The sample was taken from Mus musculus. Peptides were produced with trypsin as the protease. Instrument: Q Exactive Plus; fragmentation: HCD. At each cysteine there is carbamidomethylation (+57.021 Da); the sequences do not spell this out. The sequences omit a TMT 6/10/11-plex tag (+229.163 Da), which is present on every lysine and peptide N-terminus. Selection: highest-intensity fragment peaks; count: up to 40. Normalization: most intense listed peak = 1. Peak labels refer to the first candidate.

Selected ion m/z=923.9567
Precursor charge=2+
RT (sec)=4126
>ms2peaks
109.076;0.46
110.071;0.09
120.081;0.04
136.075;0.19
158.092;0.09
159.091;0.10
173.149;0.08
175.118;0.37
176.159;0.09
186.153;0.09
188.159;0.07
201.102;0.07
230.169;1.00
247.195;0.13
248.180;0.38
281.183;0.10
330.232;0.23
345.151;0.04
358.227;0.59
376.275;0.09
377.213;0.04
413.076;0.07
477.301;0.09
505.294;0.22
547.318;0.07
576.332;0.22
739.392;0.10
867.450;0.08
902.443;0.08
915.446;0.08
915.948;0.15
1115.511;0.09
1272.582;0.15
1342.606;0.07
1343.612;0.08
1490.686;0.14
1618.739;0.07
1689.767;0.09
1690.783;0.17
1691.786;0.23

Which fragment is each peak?
230.169 [tag ion] | 358.227 [b1] | 175.118 [y1] | 330.232 [a1] | 505.294 [b2] | 576.332 [b3] | 136.075 [imm. Y] | 915.948 [precursor-NH3++ isotope] | 159.091 [imm. W] | 739.392 [b4] | 477.301 [a2] | 158.092 [y1-NH3] | 867.450 [b5] | 1343.612 [y11 isotope] | 915.446 [precursor-NH3++] | 1342.606 [y11] | 547.318 [y5] | 120.081 [imm. F] | 377.213 [y3]

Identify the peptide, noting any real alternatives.
QFAYQCSWGLTTR
Confidence: secure, 99%

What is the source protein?
Bifunctional glutamate/proline--tRNA ligase (Eprs1, Q8CGC7), residues 1266 to 1278.